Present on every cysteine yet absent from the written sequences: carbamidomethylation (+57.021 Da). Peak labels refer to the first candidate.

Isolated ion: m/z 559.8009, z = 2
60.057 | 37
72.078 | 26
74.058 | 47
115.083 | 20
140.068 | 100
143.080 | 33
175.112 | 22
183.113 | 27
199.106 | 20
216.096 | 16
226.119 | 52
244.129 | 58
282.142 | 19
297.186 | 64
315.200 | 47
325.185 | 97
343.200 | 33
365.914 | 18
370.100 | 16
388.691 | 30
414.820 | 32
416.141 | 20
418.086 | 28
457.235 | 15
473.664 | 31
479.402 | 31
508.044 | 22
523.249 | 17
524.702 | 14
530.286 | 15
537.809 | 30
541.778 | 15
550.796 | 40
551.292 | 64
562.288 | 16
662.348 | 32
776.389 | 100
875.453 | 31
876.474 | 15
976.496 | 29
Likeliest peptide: no confident match
Precursor neutral mass: 1117.587 Da

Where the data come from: Origin (species): Haloferax mediterranei ATCC 33500. The sample: strain: R-4 (ATCC 33500); material: membrane fraction (detergent micelles); genotype: wild type; treatment: anaerobic with 50 mM nitrate (denitrifying); time: 6 days anaerobic incubation; medium: 20% salt water with 0.5% yeast extract; extract: Triton X-100 solubilised membrane proteins; method: reversed-phase peptide LC, positive ESI QTOF, Auto MS/MS. Digestion protease: trypsin. Frag. method: CID.